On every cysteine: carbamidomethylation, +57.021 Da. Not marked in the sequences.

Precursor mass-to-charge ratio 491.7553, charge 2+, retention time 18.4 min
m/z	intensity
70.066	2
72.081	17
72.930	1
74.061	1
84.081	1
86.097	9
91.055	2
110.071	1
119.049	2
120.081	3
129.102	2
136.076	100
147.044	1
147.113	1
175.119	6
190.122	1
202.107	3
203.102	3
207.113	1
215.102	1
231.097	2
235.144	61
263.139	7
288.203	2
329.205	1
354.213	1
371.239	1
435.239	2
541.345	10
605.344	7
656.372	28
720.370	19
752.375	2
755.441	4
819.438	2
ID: YVDGIM[Oxidation]IR (prob. 99%)
Elemental formula: C43H71N11O13S
Calculated monoisotopic mass: 981.4954 Da
Backbone bonds with an ion: 6 of 7
Neutral mass: 981.496 Da
Matched peaks:
136.08	immonium Y
235.14	a2
656.37	y6-64
720.37	y6
72.08	immonium V
541.35	y5-64
86.10	immonium L/I
263.14	b2
605.34	y5
175.12	y1
755.44	y7-64
435.24	y3
819.44	y7
288.20	y2
371.24	y3-64
215.10	internal-VD

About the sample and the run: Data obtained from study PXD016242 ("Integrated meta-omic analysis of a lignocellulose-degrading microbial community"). Sample conditions: organism: SEM1b microbial consortium (Ruminiclostridium thermocellum, Coprothermobacter proteolyticus, Methanothermobacter thermautotrophicus and others); material: cells from culture; medium: spruce cellulose medium; time: 13 h. Enzymatic digestion was performed using trypsin. The spectra come from Q Exactive, and fragmentation was by HCD.